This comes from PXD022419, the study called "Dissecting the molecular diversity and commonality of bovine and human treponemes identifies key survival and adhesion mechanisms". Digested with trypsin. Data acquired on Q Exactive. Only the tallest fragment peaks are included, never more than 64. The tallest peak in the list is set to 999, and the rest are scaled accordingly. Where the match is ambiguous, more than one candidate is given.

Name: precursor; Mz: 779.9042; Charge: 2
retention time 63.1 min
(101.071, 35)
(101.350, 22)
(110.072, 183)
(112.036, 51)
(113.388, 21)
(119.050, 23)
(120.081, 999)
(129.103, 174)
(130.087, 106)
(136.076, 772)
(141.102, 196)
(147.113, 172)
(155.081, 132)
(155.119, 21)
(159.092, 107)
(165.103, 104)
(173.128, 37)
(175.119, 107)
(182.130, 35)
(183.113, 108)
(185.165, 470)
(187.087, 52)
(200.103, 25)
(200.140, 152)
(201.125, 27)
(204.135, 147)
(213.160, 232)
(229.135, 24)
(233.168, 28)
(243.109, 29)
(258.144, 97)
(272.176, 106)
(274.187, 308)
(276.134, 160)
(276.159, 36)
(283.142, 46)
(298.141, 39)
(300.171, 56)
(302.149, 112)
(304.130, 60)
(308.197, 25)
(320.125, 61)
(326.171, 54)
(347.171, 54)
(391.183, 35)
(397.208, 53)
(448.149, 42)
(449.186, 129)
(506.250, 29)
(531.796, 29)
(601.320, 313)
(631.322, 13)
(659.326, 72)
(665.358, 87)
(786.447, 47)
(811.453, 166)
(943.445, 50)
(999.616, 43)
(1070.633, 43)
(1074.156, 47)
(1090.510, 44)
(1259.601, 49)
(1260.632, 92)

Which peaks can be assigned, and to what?
y(1) +K	147.11
y(2) +E	276.16
y(3) +D	391.18
y(7)	811.45
b(2) +LW	300.17
b(5) +PGF	601.32
y(1)-H2O	129.10
y(1)-NH3	130.09
y(2)-H2O	258.14
a(2)	272.18
int PGF	302.15
int PLP	308.20
int PID	326.17
int PGFM[Oxidation]	449.19
int PGFM[Oxidation]PL	659.33
F immonium	120.08
W immonium	159.09

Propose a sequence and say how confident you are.
1. LWPGFM[Oxidation]PLPIDEK (0.99)

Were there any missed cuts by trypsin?
There are none.

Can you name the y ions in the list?
y1, y2, y3 and y7.

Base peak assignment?
The ion F immonium accounts for m/z 120.081: the immonium ion of phenylalanine.